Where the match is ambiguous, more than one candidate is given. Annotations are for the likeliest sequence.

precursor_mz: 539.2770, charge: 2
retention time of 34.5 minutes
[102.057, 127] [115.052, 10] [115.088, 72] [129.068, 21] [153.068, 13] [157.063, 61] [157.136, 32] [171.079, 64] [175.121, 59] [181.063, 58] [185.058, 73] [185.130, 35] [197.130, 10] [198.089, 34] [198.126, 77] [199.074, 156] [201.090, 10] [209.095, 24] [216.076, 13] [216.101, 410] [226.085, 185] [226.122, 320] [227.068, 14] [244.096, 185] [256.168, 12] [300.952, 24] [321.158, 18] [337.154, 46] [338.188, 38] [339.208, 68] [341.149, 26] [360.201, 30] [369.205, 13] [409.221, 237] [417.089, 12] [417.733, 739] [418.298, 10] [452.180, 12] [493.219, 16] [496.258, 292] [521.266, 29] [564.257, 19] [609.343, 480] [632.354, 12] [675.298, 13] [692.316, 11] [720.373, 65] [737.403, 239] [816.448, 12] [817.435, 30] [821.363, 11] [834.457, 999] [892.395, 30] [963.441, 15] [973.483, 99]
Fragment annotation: {"102.057": "imm(E)", "175.121": "y_1", "198.126": "internal PQ-CO", "216.101": "a_2", "226.085": "b_2-H2O", "226.122": "internal PQ", "227.068": "b_2-NH3", "244.096": "b_2", "321.158": "y_2-NH3", "338.188": "y_2", "339.208": "internal PQL", "341.149": "b_3", "360.201": "y_6-H2O^2", "369.205": "y_6^2", "409.221": "y_3", "417.733": "y_7^2", "452.180": "b_4-NH3", "496.258": "y_4", "609.343": "y_5", "720.373": "y_6-NH3", "737.403": "y_6", "816.448": "y_7-H2O", "817.435": "y_7-NH3", "834.457": "y_7"}
Peptide: NEPQLSAYR (99%)
Modified residues: none | Chemical formula: C46H72N14O16 | Calculated mass: 1076.5251 Da | Backbone bonds with an ion: 7 of 8 | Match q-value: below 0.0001 | Taxon: Leuconostoc gelidum | Precursor neutral mass: 1076.539 Da

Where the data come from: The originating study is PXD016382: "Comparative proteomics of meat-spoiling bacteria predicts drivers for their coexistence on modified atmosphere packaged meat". Recorded for this sample: material: bacterial cells; medium: meat simulation medium; time: exponential growth phase. The sample was digested using trypsin. MS instrument: Q Exactive HF-X | fragmentation: HCD.